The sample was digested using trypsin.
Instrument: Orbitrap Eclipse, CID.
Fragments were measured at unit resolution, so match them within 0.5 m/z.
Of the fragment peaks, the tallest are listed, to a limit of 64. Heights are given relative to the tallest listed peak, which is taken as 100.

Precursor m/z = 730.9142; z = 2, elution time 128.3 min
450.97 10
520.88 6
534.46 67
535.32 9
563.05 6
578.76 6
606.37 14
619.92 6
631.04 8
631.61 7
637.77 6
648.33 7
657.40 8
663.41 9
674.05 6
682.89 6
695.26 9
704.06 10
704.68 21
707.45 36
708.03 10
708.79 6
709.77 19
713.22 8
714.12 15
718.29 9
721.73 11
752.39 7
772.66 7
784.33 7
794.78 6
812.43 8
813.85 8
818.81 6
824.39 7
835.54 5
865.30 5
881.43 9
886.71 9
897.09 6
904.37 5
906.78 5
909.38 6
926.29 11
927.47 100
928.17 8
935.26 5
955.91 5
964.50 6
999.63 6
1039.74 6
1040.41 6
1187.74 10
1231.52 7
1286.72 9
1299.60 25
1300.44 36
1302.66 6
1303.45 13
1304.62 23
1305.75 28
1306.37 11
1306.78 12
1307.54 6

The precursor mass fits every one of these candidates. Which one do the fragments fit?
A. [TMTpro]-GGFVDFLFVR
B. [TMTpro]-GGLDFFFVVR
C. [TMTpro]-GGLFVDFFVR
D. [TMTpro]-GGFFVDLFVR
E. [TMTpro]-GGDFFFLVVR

D, namely [TMTpro]-GGFFVDLFVR. Number of matched b and y ions: 5 for A, 3 for B, 4 for C, 7 for D and 4 for E.

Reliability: fairly confident, 95%
Matched peaks:
  927.47 b6
  534.46 y4
  1187.74 b8
  695.26 b4-H2O
  535.32 y4+i
  1286.72 b9
  713.22 b4
  812.43 b5
  909.38 b6-H2O